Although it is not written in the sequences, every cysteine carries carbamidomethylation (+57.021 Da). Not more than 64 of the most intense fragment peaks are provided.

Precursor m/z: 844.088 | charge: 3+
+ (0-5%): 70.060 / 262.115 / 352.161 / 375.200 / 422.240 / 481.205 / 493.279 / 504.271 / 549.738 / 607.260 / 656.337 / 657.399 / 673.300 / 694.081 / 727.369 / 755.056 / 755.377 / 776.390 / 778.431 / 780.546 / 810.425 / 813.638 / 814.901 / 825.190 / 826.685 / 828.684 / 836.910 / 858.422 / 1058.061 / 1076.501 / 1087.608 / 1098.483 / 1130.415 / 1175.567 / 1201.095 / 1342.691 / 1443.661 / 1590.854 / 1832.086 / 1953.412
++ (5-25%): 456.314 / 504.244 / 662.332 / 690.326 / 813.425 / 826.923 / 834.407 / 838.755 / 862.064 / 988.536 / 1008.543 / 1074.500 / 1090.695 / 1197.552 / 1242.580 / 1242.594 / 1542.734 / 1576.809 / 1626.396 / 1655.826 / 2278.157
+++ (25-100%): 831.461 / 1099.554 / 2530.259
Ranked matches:
1. YSPESVIVIVSNPADTMAYAFQK [fairly high, 90%]
Modified residues: none; Matched intensity: 33%; Bond coverage: 11 of 22; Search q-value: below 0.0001; Source protein: Malate dehydrogenase (CPM_0403, A0A1N5T270); Protein's organism: Cuniculiplasma divulgatum; Measured neutral mass: 2529.242 Da
Fragment annotation: 422.24 y3 | 493.28 y4 | 656.34 y5 | 727.37 y6 | 858.42 y7 | 1074.50 y9 | 1242.58 y11 | 1443.66 y13 | 1542.73 y14 | 1655.83 y15 | 776.39 b7 | 988.54 b9 | 1087.61 b10 | 2530.26 precursor

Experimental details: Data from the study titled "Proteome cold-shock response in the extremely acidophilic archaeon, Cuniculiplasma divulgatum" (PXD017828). Organism(s): Cuniculiplasma divulgatum. The sample: strain: S5 (JCM 30642T); material: cells; medium: modified DSMZ medium 88. The proteins had been digested by trypsin.